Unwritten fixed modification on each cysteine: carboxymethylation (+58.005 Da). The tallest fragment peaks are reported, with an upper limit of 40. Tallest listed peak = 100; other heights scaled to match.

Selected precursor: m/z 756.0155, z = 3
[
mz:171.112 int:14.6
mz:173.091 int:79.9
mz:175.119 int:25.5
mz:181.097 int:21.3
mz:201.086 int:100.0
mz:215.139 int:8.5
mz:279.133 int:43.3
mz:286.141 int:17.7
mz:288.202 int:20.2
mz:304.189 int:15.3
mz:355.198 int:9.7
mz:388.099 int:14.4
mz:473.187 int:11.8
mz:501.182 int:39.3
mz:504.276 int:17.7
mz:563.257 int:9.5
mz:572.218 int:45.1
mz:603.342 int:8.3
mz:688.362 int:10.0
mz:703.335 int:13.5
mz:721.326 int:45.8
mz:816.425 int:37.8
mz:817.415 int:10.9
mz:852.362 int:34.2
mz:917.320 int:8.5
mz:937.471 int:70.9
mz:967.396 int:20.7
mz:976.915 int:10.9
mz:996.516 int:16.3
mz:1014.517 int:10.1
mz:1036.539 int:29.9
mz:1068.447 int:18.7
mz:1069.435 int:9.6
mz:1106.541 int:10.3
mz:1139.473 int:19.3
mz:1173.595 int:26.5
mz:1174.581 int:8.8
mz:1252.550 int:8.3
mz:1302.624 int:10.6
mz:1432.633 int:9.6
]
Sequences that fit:
1. AELGDYDAEEHVGNYVSELR - 0.99
Modifications: none; Formula: C97H144N26O37; Theoretical neutral mass: 2265.0186 Da; Precursor error: +2.7 ppm; Explained intensity: 44%; Precursor neutral mass: 2265.025 Da
Ion assignments:
175.12: y1
288.20: y2
504.28: y4
603.34: y5
937.47: y8
1036.54: y9
1173.60: y10
201.09: b2
173.09: a2
171.11: int. LG
286.14: int. LGD

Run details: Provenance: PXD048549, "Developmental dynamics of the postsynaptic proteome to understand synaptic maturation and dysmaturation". The study's record names Callithrix jacchus and Mus musculus. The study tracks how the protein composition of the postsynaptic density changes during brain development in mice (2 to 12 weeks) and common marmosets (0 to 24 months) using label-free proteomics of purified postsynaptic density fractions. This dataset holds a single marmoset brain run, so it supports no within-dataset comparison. Experimental condition: health: normal; time: adult; extract: postsynaptic density fraction. The peptides come from proteins digested with trypsin. Fragmentation by HCD; spectra measured on Q Exactive HF-X.